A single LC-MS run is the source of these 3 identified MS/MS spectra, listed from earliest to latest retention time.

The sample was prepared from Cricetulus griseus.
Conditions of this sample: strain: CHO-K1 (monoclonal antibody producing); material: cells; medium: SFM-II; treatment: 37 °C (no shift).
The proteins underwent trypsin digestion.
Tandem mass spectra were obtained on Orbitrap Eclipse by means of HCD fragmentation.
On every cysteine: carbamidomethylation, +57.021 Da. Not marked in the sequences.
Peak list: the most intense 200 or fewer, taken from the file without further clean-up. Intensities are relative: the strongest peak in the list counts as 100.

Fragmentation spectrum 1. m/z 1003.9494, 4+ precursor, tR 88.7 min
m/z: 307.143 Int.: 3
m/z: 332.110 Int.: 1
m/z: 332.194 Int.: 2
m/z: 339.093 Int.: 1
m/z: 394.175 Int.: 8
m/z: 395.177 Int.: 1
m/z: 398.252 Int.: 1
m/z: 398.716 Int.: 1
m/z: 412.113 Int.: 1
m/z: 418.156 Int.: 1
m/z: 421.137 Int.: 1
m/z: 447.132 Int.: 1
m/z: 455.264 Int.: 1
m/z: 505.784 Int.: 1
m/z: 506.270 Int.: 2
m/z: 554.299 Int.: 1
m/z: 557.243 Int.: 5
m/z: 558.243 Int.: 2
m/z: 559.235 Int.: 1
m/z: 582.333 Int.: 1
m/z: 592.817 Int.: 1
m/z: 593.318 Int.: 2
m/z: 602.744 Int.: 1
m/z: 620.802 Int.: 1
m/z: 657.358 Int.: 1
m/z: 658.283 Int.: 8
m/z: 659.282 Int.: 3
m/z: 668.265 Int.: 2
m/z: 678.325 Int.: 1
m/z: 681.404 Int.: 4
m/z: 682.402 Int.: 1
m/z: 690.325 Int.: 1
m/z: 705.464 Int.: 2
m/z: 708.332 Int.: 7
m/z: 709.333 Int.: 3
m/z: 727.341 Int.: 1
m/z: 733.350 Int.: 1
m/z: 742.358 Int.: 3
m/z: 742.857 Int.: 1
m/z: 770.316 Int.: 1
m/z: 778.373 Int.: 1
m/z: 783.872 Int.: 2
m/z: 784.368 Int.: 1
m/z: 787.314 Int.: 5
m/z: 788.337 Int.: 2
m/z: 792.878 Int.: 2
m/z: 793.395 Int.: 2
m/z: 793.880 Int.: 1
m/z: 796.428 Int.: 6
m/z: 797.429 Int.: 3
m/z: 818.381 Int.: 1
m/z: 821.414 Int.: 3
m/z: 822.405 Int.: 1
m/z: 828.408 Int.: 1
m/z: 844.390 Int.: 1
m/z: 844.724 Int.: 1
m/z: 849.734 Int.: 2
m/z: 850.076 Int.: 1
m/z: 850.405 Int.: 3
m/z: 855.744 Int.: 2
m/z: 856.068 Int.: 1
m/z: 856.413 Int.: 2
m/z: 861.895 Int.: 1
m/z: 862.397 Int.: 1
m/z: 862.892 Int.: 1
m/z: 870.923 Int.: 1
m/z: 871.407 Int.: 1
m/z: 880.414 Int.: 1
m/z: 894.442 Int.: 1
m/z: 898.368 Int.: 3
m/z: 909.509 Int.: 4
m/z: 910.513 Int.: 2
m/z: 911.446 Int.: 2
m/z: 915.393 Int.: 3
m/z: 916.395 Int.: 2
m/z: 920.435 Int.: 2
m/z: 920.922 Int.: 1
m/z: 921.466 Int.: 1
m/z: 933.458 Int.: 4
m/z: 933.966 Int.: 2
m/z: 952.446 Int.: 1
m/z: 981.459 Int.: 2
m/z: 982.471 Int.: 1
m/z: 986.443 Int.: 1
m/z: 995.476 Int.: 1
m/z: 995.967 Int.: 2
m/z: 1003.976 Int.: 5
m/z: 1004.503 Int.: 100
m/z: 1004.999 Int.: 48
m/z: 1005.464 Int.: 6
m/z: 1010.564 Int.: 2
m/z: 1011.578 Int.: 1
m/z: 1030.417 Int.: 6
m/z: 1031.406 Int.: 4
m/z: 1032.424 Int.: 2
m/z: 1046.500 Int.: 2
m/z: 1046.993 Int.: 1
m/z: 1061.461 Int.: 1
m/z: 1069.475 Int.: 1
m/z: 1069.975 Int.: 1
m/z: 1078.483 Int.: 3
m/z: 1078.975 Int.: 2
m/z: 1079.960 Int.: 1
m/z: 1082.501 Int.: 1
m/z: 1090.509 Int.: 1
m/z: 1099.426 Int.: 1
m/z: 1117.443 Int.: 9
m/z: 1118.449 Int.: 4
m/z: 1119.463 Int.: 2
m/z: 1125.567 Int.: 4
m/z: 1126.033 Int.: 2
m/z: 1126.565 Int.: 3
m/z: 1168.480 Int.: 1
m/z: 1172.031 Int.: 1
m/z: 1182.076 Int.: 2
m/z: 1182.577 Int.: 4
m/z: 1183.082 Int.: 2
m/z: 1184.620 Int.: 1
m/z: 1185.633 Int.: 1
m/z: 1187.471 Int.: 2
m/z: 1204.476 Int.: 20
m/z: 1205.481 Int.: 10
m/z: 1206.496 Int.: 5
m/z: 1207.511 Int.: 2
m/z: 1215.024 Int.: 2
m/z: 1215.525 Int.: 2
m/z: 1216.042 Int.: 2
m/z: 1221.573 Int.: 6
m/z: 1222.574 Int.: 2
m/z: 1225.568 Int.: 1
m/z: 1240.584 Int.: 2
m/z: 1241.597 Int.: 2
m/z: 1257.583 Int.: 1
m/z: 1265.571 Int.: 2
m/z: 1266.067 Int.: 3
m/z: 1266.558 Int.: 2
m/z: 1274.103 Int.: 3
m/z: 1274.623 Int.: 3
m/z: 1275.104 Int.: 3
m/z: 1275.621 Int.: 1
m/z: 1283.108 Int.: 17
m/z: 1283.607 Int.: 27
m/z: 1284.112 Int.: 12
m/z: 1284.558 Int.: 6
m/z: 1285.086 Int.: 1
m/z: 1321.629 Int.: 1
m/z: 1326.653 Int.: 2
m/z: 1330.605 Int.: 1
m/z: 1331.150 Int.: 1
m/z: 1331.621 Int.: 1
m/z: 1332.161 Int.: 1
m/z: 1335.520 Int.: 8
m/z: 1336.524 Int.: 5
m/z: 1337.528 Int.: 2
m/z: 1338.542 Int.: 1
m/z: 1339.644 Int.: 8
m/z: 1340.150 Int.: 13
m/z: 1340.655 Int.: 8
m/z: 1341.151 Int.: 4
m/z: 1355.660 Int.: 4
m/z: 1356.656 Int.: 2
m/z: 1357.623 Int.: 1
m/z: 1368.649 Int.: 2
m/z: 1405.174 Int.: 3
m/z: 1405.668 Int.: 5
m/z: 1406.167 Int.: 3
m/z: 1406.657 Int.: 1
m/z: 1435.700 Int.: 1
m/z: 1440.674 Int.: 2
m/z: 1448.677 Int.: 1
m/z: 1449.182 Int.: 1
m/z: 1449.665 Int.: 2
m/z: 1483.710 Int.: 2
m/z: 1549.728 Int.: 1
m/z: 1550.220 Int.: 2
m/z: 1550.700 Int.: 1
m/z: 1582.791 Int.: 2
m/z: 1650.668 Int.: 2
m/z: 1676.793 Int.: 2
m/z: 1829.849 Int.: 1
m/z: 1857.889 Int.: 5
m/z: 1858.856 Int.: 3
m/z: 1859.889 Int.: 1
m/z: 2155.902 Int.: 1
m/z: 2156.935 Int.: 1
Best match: IRQPSVDLTDDDQTSSVPHSAISDIMSSDQETYSCK [very high, 99%]
Mods: only the fixed ones; Formula: C164H262N46O67S2; Intensity explained: 50%; Precursor neutral mass: 4011.768 Da
Assigned peaks:
m/z 307.143: y2
m/z 332.110: internal TDD
m/z 394.175: y3
m/z 395.177: y3 iso1
m/z 398.252: b3
m/z 398.716: b7(2+)
m/z 418.156: internal SSDQ
m/z 421.137: internal MSSD
m/z 455.264: b8(2+)
m/z 505.784: b9(2+)
m/z 506.270: internal PHSAI
m/z 554.299: b10-H2O(2+)
m/z 557.243: y4
m/z 558.243: y4 iso1
m/z 559.235: y9(2+)
m/z 582.333: b5
m/z 602.744: y10(2+)
m/z 620.802: b11(2+)
m/z 658.283: y5
m/z 659.282: y5 iso1
m/z 668.265: y11(2+)
m/z 678.325: b12(2+)
m/z 681.404: b6
m/z 682.402: b6 iso1
m/z 733.350: b13-H2O(2+)
m/z 742.358: b13(2+)
m/z 742.857: b13(2+) iso1
m/z 770.316: y6-NH3
m/z 783.872: b14-H2O(2+)
m/z 784.368: b14-H2O(2+) iso1
m/z 787.314: y6
m/z 792.878: b14(2+)
m/z 796.428: b7
m/z 797.429: b7 iso1
m/z 855.744: b24(3+)
m/z 871.407: b16-NH3(2+)
m/z 898.368: y7-NH3
m/z 909.509: b8
m/z 910.513: b8 iso1
m/z 915.393: y7
m/z 916.395: y7 iso1
m/z 920.435: b17-H2O(2+)
m/z 920.922: b17-NH3(2+)
m/z 1010.564: b9
m/z 1030.417: y8
m/z 1046.500: b19(2+)
m/z 1046.993: b19(2+) iso1
m/z 1069.475: y19-H2O(2+)
m/z 1069.975: y19-H2O(2+) iso1
m/z 1078.483: y19(2+)
m/z 1099.426: y9-H2O
m/z 1117.443: y9
m/z 1118.449: y9 iso1
m/z 1182.076: b22(2+)
m/z 1182.577: b22(2+) iso1
m/z 1183.082: b22(2+) iso2
m/z 1187.471: y10-NH3
m/z 1204.476: y10
m/z 1205.481: y10 iso1
m/z 1215.024: y22(2+)
m/z 1215.525: y22(2+) iso1
m/z 1265.571: y23(2+)
m/z 1266.067: y23(2+) iso1
m/z 1266.558: y23(2+) iso2
m/z 1274.103: b24-H2O(2+)
m/z 1283.108: b24(2+)
m/z 1283.607: b24(2+) iso1
m/z 1284.112: b24(2+) iso2
m/z 1331.150: b25-NH3(2+)
m/z 1335.520: y11
m/z 1336.524: y11 iso1
m/z 1337.528: y11 iso2
m/z 1338.542: y11 iso3
m/z 1339.644: b25(2+)
m/z 1340.150: b25(2+) iso1
m/z 1340.655: b25(2+) iso2
m/z 1341.151: b25(2+) iso3
m/z 1355.660: b12
m/z 1356.656: b12 iso1
m/z 1405.174: b26(2+)
m/z 1405.668: b26(2+) iso1
m/z 1406.167: b26(2+) iso2
m/z 1406.657: b26(2+) iso3
m/z 1448.677: b27(2+)
m/z 1449.182: b27(2+) iso1
m/z 1483.710: b13
m/z 1549.728: b29(2+)
m/z 1550.220: b29(2+) iso1
m/z 1650.668: y14
m/z 1857.889: b17
m/z 2155.902: y19

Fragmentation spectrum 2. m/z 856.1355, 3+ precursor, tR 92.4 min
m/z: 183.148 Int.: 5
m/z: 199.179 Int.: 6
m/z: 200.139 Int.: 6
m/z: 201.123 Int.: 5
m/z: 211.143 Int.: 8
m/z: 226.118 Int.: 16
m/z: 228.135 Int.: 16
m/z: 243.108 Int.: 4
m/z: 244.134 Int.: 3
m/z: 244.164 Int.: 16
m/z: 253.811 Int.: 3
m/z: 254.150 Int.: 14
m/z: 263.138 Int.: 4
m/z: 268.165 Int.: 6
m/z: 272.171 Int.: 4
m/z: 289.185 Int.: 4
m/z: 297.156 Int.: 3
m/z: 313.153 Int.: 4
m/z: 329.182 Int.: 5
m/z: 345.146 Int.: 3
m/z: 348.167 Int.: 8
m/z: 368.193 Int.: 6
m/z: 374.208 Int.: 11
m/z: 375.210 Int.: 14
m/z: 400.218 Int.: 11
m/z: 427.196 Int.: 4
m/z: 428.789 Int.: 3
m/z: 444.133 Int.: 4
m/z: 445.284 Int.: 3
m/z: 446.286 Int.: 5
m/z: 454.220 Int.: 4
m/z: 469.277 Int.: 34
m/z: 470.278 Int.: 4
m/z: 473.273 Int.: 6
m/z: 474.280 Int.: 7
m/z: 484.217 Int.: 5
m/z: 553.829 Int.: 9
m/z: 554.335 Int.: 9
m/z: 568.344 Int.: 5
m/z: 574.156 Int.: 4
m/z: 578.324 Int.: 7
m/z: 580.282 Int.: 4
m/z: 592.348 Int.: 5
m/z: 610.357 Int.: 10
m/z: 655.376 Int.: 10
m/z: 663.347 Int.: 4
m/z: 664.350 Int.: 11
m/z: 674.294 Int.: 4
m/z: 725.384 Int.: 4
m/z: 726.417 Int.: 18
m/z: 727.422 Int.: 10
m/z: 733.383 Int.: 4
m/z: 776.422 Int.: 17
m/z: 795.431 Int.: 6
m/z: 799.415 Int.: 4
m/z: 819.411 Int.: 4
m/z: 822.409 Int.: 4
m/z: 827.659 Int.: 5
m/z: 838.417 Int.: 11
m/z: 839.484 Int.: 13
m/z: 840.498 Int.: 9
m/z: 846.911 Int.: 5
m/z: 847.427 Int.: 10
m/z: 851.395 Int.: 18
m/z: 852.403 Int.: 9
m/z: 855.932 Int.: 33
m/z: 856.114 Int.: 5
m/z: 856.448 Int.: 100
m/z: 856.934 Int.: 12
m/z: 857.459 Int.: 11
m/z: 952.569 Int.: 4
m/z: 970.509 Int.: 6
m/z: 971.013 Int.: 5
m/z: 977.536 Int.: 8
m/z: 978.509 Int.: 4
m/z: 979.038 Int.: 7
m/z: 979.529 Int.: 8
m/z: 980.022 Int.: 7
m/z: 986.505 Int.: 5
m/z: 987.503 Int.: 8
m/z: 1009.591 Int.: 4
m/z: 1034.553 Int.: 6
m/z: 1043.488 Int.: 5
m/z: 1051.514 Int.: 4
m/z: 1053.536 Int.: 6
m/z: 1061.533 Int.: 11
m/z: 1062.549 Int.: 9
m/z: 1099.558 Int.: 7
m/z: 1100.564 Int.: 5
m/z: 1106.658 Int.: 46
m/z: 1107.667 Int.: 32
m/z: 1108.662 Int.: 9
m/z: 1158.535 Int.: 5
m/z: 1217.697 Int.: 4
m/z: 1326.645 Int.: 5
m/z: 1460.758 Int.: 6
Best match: ATVQPLPQAAGPSNQPGLLASVPQPK [very high, 99%]
Mods: none; Formula: C114H188N32O35; Intensity explained: 40%; Precursor neutral mass: 2565.385 Da
Assigned peaks:
m/z 226.118: internal AGP
m/z 244.164: y2
m/z 254.150: b3-H2O
m/z 268.165: internal PGL
m/z 297.156: internal PQA
m/z 329.182: internal TVQ
m/z 368.193: internal PQAA
m/z 400.218: b4
m/z 427.196: internal PSNQ
m/z 469.277: y4
m/z 470.278: y4 iso1
m/z 553.829: y11(2+)
m/z 554.335: y11(2+) iso1
m/z 568.344: y5
m/z 592.348: b6-H2O
m/z 610.357: b6
m/z 655.376: y6
m/z 726.417: y7
m/z 727.422: y7 iso1
m/z 795.431: y16(2+)
m/z 839.484: y8
m/z 952.569: y9
m/z 970.509: y20-NH3(2+)
m/z 971.013: y20-NH3(2+) iso1
m/z 977.536: b10
m/z 979.038: y20(2+)
m/z 1009.591: y10
m/z 1034.553: b11
m/z 1106.658: y11
m/z 1107.667: y11 iso1
m/z 1108.662: y11 iso2
m/z 1217.697: y12-NH3
m/z 1460.758: b15

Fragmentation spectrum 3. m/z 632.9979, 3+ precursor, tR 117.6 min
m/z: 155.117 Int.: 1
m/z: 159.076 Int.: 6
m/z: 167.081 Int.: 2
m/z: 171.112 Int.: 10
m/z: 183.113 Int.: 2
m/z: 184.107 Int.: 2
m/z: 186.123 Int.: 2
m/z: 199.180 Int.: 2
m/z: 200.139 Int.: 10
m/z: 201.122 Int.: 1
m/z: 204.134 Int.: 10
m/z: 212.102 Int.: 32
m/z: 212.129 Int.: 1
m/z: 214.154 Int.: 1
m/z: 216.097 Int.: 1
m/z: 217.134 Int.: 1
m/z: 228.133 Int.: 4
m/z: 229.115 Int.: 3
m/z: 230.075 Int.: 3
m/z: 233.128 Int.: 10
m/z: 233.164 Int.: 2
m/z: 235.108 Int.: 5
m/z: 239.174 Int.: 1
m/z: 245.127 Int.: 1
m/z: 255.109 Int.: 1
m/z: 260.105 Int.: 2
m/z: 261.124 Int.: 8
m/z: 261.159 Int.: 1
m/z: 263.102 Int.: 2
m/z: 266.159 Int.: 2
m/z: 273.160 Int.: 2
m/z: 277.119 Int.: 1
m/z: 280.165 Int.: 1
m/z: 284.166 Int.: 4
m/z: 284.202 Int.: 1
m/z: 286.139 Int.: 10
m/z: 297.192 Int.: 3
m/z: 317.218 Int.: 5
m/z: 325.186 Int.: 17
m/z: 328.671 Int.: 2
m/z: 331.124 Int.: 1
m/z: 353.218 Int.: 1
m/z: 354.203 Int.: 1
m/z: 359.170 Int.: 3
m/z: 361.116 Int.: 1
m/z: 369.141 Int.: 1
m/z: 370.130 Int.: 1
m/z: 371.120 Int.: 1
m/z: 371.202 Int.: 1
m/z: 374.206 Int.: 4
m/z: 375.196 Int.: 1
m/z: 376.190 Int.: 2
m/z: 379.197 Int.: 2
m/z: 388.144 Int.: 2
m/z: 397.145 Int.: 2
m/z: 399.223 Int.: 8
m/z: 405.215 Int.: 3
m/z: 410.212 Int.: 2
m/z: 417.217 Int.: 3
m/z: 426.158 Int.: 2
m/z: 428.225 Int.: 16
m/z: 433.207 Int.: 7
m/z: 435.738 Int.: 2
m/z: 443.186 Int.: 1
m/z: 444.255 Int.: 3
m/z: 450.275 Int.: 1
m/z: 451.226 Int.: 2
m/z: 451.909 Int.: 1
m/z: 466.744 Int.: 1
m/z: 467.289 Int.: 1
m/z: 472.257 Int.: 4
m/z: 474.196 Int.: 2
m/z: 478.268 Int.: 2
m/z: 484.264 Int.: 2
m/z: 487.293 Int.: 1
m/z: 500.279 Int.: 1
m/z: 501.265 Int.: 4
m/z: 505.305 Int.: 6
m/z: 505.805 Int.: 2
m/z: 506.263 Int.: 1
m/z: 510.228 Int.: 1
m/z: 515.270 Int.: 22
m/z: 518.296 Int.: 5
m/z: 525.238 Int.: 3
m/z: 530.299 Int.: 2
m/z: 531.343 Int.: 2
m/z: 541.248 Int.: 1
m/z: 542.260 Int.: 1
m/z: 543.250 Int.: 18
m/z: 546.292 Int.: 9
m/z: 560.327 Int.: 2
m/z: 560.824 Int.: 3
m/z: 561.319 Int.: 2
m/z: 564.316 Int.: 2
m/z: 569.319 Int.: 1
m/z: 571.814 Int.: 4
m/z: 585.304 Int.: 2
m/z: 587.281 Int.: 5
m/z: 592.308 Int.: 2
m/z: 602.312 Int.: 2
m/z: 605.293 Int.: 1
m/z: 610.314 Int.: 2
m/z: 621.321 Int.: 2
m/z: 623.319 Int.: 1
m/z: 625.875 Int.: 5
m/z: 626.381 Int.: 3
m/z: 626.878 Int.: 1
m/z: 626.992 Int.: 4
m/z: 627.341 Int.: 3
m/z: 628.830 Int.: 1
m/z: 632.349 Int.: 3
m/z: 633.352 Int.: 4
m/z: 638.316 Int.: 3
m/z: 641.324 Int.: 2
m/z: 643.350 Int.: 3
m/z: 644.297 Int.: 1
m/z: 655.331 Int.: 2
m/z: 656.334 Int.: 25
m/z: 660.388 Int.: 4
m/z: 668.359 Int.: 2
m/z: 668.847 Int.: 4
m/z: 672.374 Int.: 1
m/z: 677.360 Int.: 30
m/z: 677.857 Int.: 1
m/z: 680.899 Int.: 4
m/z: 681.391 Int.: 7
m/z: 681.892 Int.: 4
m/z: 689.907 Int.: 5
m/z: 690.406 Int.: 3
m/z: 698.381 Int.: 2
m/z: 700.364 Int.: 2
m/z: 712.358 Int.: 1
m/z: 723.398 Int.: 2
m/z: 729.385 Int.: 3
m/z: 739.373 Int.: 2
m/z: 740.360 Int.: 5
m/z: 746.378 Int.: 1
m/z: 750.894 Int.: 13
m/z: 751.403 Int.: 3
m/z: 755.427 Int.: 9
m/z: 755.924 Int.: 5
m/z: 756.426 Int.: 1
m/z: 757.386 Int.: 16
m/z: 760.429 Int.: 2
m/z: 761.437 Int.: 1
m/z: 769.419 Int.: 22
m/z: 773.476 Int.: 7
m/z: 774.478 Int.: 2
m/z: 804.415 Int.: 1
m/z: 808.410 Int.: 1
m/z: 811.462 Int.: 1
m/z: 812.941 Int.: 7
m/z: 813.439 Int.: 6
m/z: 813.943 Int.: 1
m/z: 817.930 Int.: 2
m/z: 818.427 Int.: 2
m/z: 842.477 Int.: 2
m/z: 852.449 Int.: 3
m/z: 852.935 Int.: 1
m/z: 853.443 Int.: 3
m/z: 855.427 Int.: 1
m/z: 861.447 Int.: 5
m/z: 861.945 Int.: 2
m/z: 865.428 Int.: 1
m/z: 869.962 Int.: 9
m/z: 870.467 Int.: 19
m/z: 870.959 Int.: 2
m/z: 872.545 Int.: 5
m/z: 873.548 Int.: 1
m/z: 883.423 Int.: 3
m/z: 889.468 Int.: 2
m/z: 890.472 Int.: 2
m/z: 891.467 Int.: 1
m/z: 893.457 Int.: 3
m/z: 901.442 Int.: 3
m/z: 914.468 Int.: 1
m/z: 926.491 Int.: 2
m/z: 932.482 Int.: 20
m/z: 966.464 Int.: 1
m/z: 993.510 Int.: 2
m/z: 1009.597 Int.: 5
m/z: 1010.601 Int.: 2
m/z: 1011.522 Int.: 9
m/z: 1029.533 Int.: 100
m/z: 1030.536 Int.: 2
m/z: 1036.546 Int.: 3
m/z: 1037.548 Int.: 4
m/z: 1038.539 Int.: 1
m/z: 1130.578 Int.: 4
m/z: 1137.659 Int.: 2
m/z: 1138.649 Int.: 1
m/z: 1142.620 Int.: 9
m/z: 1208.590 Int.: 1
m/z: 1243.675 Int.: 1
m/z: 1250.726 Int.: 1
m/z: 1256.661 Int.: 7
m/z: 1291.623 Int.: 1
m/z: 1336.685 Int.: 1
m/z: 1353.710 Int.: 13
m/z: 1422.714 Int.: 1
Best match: GTNDMQLQHVIETLIGK [very high, 99%]
Mods: none; Formula: C81H137N23O27S; Intensity explained: 18%; From protein: T-complex protein 1 subunit epsilon (Cct5, G3H7K5); Precursor neutral mass: 1895.972 Da
Assigned peaks:
m/z 159.076: b2
m/z 186.123: y2-H2O
m/z 204.134: y2
m/z 245.127: a3
m/z 255.109: b3-H2O
m/z 317.218: y3
m/z 370.130: b4-H2O
m/z 371.120: b4-NH3
m/z 388.144: b4
m/z 505.305: y9(2+)
m/z 505.805: y9(2+) iso1
m/z 531.343: y5
m/z 560.327: y10-H2O(2+)
m/z 560.824: y10-NH3(2+)
m/z 625.875: y11(2+)
m/z 626.381: y11(2+) iso1
m/z 626.878: y11(2+) iso2
m/z 626.992: precursor-H2O(3+)
m/z 660.388: y6
m/z 680.899: y12-H2O(2+)
m/z 681.391: y12-NH3(2+)
m/z 681.892: y12-NH3(2+) iso1
m/z 689.907: y12(2+)
m/z 690.406: y12(2+) iso1
m/z 755.427: y13(2+)
m/z 755.924: y13(2+) iso1
m/z 756.426: y13(2+) iso2
m/z 773.476: y7
m/z 774.478: y7 iso1
m/z 804.415: y14-NH3(2+)
m/z 812.941: y14(2+)
m/z 813.439: y14(2+) iso1
m/z 813.943: y14(2+) iso2
m/z 861.447: y15-NH3(2+)
m/z 861.945: y15-NH3(2+) iso1
m/z 869.962: y15(2+)
m/z 872.545: y8
m/z 873.548: y8 iso1
m/z 1009.597: y9
m/z 1010.601: y9 iso1
m/z 1137.659: y10
Probably mixed in: LGLDFPNLPYLIDGSHK [z=3] - b2 171.112, y3 371.202, b4 399.223, y4 428.225, y5 543.250, b5 546.292, y6 656.334, b7 757.386, y7 769.419, b8 870.467, y8 932.482, y9 1029.533, b10 1130.578, y10 1142.620, b11 1243.675, y11 1256.661, y12 1353.710